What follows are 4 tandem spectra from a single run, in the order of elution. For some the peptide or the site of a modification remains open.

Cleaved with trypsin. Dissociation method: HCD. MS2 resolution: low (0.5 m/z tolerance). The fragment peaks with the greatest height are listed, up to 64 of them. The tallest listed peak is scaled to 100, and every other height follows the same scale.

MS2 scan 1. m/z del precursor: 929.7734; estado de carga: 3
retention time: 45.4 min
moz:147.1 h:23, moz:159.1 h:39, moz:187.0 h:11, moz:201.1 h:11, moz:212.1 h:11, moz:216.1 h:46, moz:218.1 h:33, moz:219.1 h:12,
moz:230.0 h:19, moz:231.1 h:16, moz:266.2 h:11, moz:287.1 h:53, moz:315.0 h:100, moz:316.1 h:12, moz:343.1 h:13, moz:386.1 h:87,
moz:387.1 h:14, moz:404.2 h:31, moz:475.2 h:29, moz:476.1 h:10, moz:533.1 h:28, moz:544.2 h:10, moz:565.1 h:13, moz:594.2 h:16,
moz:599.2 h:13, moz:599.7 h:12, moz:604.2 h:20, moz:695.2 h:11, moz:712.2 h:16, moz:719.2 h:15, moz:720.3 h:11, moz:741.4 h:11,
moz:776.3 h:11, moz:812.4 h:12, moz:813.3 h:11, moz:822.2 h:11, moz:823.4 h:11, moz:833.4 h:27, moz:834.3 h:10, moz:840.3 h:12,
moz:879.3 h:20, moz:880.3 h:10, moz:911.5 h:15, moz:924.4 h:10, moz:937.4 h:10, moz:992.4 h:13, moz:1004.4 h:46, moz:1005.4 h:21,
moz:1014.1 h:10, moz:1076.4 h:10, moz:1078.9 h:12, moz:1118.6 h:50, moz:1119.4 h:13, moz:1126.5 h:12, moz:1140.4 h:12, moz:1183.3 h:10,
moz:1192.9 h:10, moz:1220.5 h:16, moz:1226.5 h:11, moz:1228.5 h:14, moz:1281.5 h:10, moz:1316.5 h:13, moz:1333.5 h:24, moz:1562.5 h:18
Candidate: [Carbamyl]-GDVAFVKHQTVTQNTNGNNDEAWAK - high
Backbone bonds with an ion: 17 of 24 | Order taken from the database: G1-D2, K7-T10, T12-Q13, N14-T15, G17-N18
Identified fragments:
moz:147.1 h:23 label:y1+, moz:159.1 h:39 label:immonium W, moz:187.0 h:11 label:?, moz:201.1 h:11 label:y2-NH3+, moz:212.1 h:11 label:?, moz:216.1 h:46 label:b2+, moz:218.1 h:33 label:y2+, moz:219.1 h:12 label:?,
moz:230.0 h:19 label:?, moz:231.1 h:16 label:?, moz:266.2 h:11 label:?, moz:287.1 h:53 label:a3+, moz:315.0 h:100 label:b3+, moz:316.1 h:12 label:?, moz:343.1 h:13 label:?, moz:386.1 h:87 label:b4+,
moz:387.1 h:14 label:?, moz:404.2 h:31 label:y3+, moz:475.2 h:29 label:y4+, moz:476.1 h:10 label:y4+ M+1, moz:533.1 h:28 label:b5+, moz:544.2 h:10 label:?, moz:565.1 h:13 label:?, moz:594.2 h:16 label:?,
moz:599.2 h:13 label:?, moz:599.7 h:12 label:?, moz:604.2 h:20 label:y5+, moz:695.2 h:11 label:?, moz:712.2 h:16 label:?, moz:719.2 h:15 label:y6+, moz:720.3 h:11 label:?, moz:741.4 h:11 label:?,
moz:776.3 h:11 label:b14-NH3++ or b14-H2O++, moz:812.4 h:12 label:?, moz:813.3 h:11 label:?, moz:822.2 h:11 label:?, moz:823.4 h:11 label:?, moz:833.4 h:27 label:y7+, moz:834.3 h:10 label:y7+ M+1, moz:840.3 h:12 label:?,
moz:879.3 h:20 label:b8-H2O+, moz:880.3 h:10 label:?, moz:911.5 h:15 label:?, moz:924.4 h:10 label:?, moz:937.4 h:10 label:?, moz:992.4 h:13 label:?, moz:1004.4 h:46 label:y9+, moz:1005.4 h:21 label:y9+ M+1,
moz:1014.1 h:10 label:?, moz:1076.4 h:10 label:?, moz:1078.9 h:12 label:y19++, moz:1118.6 h:50 label:y10+, moz:1119.4 h:13 label:y10+ M+1, moz:1126.5 h:12 label:b10+, moz:1140.4 h:12 label:?, moz:1183.3 h:10 label:?,
moz:1192.9 h:10 label:?, moz:1220.5 h:16 label:?, moz:1226.5 h:11 label:?, moz:1228.5 h:14 label:?, moz:1281.5 h:10 label:?, moz:1316.5 h:13 label:y12-NH3+, moz:1333.5 h:24 label:y12+, moz:1562.5 h:18 label:y14+

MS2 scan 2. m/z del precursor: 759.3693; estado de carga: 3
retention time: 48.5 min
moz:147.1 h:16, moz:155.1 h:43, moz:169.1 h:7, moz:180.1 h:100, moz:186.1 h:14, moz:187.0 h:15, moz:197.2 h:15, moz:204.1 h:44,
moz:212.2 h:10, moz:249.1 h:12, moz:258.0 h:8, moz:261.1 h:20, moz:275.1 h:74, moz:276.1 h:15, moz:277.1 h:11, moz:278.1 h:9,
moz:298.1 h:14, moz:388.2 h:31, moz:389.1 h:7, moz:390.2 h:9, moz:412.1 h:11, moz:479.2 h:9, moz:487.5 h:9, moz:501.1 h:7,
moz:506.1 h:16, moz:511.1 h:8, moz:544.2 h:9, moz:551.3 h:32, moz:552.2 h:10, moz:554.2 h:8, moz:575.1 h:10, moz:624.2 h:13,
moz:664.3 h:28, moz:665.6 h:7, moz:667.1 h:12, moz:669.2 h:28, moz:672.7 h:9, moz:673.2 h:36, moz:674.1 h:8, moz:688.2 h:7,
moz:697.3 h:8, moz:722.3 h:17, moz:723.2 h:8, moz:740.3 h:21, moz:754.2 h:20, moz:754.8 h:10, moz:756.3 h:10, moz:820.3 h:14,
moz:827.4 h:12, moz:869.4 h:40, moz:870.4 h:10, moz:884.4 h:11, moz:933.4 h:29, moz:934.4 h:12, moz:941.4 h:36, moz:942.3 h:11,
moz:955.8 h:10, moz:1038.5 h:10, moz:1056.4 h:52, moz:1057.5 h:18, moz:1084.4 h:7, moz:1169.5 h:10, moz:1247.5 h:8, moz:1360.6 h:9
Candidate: IM[Oxidation]KGEADAM[Carbamidomethyl]SLDGGYLYIAGK - low; IM[Oxidation]KGEAD[Carbamidomethyl]AMSLDGGYLYIAGK - very low
The doubt is over which residue is modified.
Identified fragments (top candidate):
moz:147.1 h:16 label:y1+, moz:155.1 h:43 label:?, moz:169.1 h:7 label:?, moz:180.1 h:100 label:?, moz:186.1 h:14 label:y2-H2O+, moz:187.0 h:15 label:y2-NH3+, moz:197.2 h:15 label:?, moz:204.1 h:44 label:y2+,
moz:212.2 h:10 label:?, moz:249.1 h:12 label:?, moz:258.0 h:8 label:y3-NH3+, moz:261.1 h:20 label:b2+, moz:275.1 h:74 label:y3+, moz:276.1 h:15 label:?, moz:277.1 h:11 label:?, moz:278.1 h:9 label:?,
moz:298.1 h:14 label:?, moz:388.2 h:31 label:y4+, moz:389.1 h:7 label:?, moz:390.2 h:9 label:?, moz:412.1 h:11 label:?, moz:479.2 h:9 label:?, moz:487.5 h:9 label:?, moz:501.1 h:7 label:?,
moz:506.1 h:16 label:?, moz:511.1 h:8 label:b9++, moz:544.2 h:9 label:?, moz:551.3 h:32 label:y5+, moz:552.2 h:10 label:y5+ M+1, moz:554.2 h:8 label:b10++, moz:575.1 h:10 label:b5+, moz:624.2 h:13 label:?,
moz:664.3 h:28 label:y6+, moz:665.6 h:7 label:?, moz:667.1 h:12 label:?, moz:669.2 h:28 label:?, moz:672.7 h:9 label:y19+++, moz:673.2 h:36 label:?, moz:674.1 h:8 label:?, moz:688.2 h:7 label:?,
moz:697.3 h:8 label:?, moz:722.3 h:17 label:?, moz:723.2 h:8 label:?, moz:740.3 h:21 label:?, moz:754.2 h:20 label:?, moz:754.8 h:10 label:?, moz:756.3 h:10 label:?, moz:820.3 h:14 label:?,
moz:827.4 h:12 label:y7+, moz:869.4 h:40 label:?, moz:870.4 h:10 label:?, moz:884.4 h:11 label:y8+, moz:933.4 h:29 label:?, moz:934.4 h:12 label:?, moz:941.4 h:36 label:y9+, moz:942.3 h:11 label:y9+ M+1,
moz:955.8 h:10 label:?, moz:1038.5 h:10 label:y10-H2O+, moz:1056.4 h:52 label:y10+, moz:1057.5 h:18 label:y10+ M+1, moz:1084.4 h:7 label:?, moz:1169.5 h:10 label:y11+, moz:1247.5 h:8 label:?, moz:1360.6 h:9 label:?

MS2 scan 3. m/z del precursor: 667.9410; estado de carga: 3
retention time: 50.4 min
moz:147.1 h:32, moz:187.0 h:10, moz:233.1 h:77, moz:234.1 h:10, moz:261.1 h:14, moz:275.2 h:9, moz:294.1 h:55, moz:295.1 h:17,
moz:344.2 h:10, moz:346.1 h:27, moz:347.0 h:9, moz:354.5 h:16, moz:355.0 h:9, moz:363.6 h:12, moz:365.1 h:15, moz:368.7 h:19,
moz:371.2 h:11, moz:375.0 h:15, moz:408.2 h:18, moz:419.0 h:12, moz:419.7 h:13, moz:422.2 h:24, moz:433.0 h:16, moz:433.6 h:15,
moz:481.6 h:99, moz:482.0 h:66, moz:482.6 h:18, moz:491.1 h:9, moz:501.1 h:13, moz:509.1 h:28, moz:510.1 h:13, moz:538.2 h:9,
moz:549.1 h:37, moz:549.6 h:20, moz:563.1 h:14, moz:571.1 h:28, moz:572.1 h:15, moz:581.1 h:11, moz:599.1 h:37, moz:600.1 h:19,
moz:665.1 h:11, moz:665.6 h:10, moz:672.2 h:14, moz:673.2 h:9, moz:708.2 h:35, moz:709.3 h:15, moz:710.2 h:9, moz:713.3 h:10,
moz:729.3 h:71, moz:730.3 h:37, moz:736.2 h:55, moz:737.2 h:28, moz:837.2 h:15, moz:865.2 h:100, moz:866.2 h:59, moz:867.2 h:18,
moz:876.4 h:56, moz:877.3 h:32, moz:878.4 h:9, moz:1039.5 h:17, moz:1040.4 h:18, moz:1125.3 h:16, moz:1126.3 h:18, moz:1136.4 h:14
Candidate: [Carbamyl]-C[Carbamidomethyl]AC[Carbamidomethyl]SSQEPYFGYSGAFK - moderate
Identified fragments:
moz:147.1 h:32 label:y1+, moz:187.0 h:10 label:?, moz:233.1 h:77 label:?, moz:234.1 h:10 label:?, moz:261.1 h:14 label:?, moz:275.2 h:9 label:b2+, moz:294.1 h:55 label:y2+, moz:295.1 h:17 label:?,
moz:344.2 h:10 label:?, moz:346.1 h:27 label:?, moz:347.0 h:9 label:?, moz:354.5 h:16 label:?, moz:355.0 h:9 label:?, moz:363.6 h:12 label:?, moz:365.1 h:15 label:y3+ or y7++, moz:368.7 h:19 label:?,
moz:371.2 h:11 label:?, moz:375.0 h:15 label:?, moz:408.2 h:18 label:?, moz:419.0 h:12 label:?, moz:419.7 h:13 label:?, moz:422.2 h:24 label:y4+, moz:433.0 h:16 label:?, moz:433.6 h:15 label:?,
moz:481.6 h:99 label:?, moz:482.0 h:66 label:b8++, moz:482.6 h:18 label:?, moz:491.1 h:9 label:?, moz:501.1 h:13 label:?, moz:509.1 h:28 label:y5+, moz:510.1 h:13 label:y5+ M+1, moz:538.2 h:9 label:?,
moz:549.1 h:37 label:?, moz:549.6 h:20 label:?, moz:563.1 h:14 label:?, moz:571.1 h:28 label:?, moz:572.1 h:15 label:?, moz:581.1 h:11 label:a5+, moz:599.1 h:37 label:?, moz:600.1 h:19 label:?,
moz:665.1 h:11 label:?, moz:665.6 h:10 label:?, moz:672.2 h:14 label:y6+, moz:673.2 h:9 label:?, moz:708.2 h:35 label:?, moz:709.3 h:15 label:?, moz:710.2 h:9 label:?, moz:713.3 h:10 label:?,
moz:729.3 h:71 label:y7+, moz:730.3 h:37 label:y7+ M+1, moz:736.2 h:55 label:?, moz:737.2 h:28 label:?, moz:837.2 h:15 label:?, moz:865.2 h:100 label:?, moz:866.2 h:59 label:?, moz:867.2 h:18 label:?,
moz:876.4 h:56 label:y8+, moz:877.3 h:32 label:y8+ M+1, moz:878.4 h:9 label:?, moz:1039.5 h:17 label:y9+, moz:1040.4 h:18 label:?, moz:1125.3 h:16 label:?, moz:1126.3 h:18 label:b9+, moz:1136.4 h:14 label:y10+

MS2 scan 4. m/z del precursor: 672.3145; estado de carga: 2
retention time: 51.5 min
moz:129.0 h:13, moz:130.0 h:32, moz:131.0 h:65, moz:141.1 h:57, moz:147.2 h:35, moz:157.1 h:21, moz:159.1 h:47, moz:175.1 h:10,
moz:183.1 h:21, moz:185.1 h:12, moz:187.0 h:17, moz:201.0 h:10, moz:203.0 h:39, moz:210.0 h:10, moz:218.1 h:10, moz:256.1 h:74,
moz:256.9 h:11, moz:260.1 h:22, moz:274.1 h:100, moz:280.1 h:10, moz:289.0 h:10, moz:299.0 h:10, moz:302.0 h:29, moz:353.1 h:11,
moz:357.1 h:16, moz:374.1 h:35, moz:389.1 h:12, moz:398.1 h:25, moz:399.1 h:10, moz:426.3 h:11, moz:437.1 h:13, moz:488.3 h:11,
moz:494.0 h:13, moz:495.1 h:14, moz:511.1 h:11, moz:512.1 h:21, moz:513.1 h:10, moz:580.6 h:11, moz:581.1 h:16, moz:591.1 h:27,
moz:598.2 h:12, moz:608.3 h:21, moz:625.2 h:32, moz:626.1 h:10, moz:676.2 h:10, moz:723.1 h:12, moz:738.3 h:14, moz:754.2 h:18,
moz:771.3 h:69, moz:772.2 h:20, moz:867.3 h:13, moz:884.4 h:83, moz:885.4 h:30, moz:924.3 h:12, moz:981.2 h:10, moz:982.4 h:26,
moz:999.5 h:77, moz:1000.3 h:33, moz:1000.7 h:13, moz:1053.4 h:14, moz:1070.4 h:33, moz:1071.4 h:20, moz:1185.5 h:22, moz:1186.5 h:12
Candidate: ASDADLN[Ammonia-loss]WNNLK - low; ASDADLNWN[Ammonia-loss]NLK - very low
The doubt is over which residue is modified.
Identified fragments (top candidate):
moz:129.0 h:13 label:?, moz:130.0 h:32 label:y1-NH3+, moz:131.0 h:65 label:a2+, moz:141.1 h:57 label:b2-H2O+, moz:147.2 h:35 label:y1+, moz:157.1 h:21 label:?, moz:159.1 h:47 label:?, moz:175.1 h:10 label:?,
moz:183.1 h:21 label:?, moz:185.1 h:12 label:?, moz:187.0 h:17 label:?, moz:201.0 h:10 label:?, moz:203.0 h:39 label:?, moz:210.0 h:10 label:?, moz:218.1 h:10 label:?, moz:256.1 h:74 label:b3-H2O+,
moz:256.9 h:11 label:?, moz:260.1 h:22 label:y2+, moz:274.1 h:100 label:b3+, moz:280.1 h:10 label:?, moz:289.0 h:10 label:?, moz:299.0 h:10 label:?, moz:302.0 h:29 label:?, moz:353.1 h:11 label:?,
moz:357.1 h:16 label:?, moz:374.1 h:35 label:y3+, moz:389.1 h:12 label:?, moz:398.1 h:25 label:?, moz:399.1 h:10 label:?, moz:426.3 h:11 label:?, moz:437.1 h:13 label:?, moz:488.3 h:11 label:y4+,
moz:494.0 h:13 label:?, moz:495.1 h:14 label:?, moz:511.1 h:11 label:?, moz:512.1 h:21 label:?, moz:513.1 h:10 label:?, moz:580.6 h:11 label:?, moz:581.1 h:16 label:?, moz:591.1 h:27 label:?,
moz:598.2 h:12 label:?, moz:608.3 h:21 label:?, moz:625.2 h:32 label:?, moz:626.1 h:10 label:?, moz:676.2 h:10 label:?, moz:723.1 h:12 label:?, moz:738.3 h:14 label:?, moz:754.2 h:18 label:?,
moz:771.3 h:69 label:y6+, moz:772.2 h:20 label:y6+ M+1, moz:867.3 h:13 label:?, moz:884.4 h:83 label:y7+, moz:885.4 h:30 label:y7+ M+1, moz:924.3 h:12 label:?, moz:981.2 h:10 label:?, moz:982.4 h:26 label:?,
moz:999.5 h:77 label:y8+, moz:1000.3 h:33 label:y8+ M+1, moz:1000.7 h:13 label:?, moz:1053.4 h:14 label:y9-NH3+, moz:1070.4 h:33 label:y9+, moz:1071.4 h:20 label:y9+ M+1, moz:1185.5 h:22 label:y10+, moz:1186.5 h:12 label:y10+ M+1